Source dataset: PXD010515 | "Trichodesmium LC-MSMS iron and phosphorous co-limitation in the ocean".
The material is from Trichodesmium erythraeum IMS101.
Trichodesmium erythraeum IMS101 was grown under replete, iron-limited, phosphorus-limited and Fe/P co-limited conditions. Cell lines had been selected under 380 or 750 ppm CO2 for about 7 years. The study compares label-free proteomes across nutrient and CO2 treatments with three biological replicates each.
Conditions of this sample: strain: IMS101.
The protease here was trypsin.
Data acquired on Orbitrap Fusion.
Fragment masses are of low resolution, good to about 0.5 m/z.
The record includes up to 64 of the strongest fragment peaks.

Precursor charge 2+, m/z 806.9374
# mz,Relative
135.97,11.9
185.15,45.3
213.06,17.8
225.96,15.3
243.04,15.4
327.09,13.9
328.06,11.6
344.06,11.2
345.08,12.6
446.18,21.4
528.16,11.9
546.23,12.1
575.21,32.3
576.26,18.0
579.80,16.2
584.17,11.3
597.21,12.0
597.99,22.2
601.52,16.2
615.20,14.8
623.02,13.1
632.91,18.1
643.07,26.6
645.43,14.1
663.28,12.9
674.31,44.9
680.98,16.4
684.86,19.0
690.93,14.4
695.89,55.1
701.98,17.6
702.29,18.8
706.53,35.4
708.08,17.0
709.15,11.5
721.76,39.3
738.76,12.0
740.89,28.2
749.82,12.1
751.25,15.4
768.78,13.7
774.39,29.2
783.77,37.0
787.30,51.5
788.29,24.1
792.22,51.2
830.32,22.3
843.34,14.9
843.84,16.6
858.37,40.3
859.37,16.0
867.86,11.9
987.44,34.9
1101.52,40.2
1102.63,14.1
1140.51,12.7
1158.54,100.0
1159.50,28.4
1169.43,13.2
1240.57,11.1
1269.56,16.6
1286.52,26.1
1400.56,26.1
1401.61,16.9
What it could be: {"VINQGNEALVETLGR": 0.99}
Mass error: +1.4 ppm; Backbone bonds with an ion: 11 of 14; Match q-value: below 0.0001; Order taken from the database: V1-I2, L13-R15
Peak identities: y3 345.08; y4 446.18; y5 575.21; y6 674.31; y7 787.30; y8 858.37; y9 987.44; y10 1101.52; y11 1158.54; y11^2+ 579.80; y12 1286.52; y13 1400.56; b2 213.06; b3 327.09; y11-H2O 1140.51; y12-NH3 1269.56; a2 185.15; a12 1240.57; y7 13C 788.29; y8 13C 859.37; y10 13C 1102.63; y11 13C 1159.50; y13 13C 1401.61